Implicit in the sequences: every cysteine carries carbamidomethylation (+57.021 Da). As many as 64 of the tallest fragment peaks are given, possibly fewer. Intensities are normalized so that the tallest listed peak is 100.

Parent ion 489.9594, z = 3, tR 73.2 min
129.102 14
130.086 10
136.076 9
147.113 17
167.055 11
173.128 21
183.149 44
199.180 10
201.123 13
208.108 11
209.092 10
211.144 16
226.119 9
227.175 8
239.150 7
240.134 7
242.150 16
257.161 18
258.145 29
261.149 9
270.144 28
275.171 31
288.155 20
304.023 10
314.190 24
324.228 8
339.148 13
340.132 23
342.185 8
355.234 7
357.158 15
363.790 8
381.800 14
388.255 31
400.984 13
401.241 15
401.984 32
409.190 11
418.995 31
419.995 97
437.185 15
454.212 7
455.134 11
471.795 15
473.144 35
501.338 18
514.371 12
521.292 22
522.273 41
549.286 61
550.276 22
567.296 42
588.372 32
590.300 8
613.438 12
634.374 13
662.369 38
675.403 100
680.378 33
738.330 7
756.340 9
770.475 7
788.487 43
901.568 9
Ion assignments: y1 +K 147.113, y2 +Q 275.171, y3 +L 388.255, y4 +L 501.338, y5 +S 588.372, y6 +S 675.403, y7 +L 788.487, y8 +I 901.568, b2 +QP 226.119, b3 +M 357.158, b4 +P 454.212, b5 +I 567.296, b6 +I 680.378, y1-H2O 129.102, y1-NH3 130.086, y2-H2O 257.161, y2-NH3 258.145, y7-H2O 770.475, b2-H2O 208.108, b2-NH3 209.092, b3-H2O 339.148, b3-NH3 340.132, b4-NH3 437.185, b5-H2O 549.286, b6-H2O 662.369, internal-LS-CO 173.128, internal-PI-CO 183.149, internal-II-CO 199.180, internal-LS 201.123, internal-PI 211.144, internal-II 227.175, internal-LQ 242.150, internal-LSS-H2O 270.144, internal-LSS 288.155, internal-PII 324.228, internal-MPI 342.185, internal-LLQ 355.234, internal-ILSS 401.241
Rank 1: QPMPIILSSLLQK
Estimated confidence: near certain, 99%
Other contenders: none in contention
PTMs: none
Elemental formula: C67H118N16O18S
Protein's organism: Homo sapiens

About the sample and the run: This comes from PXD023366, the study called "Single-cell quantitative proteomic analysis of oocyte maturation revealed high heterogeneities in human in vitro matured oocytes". Species sampled: Homo sapiens. Sample conditions: material: oocyte (single cell); time: metaphase II; treatment: in vitro maturation. The peptides come from proteins digested with trypsin. MS instrument: Q Exactive HF | fragmentation: HCD.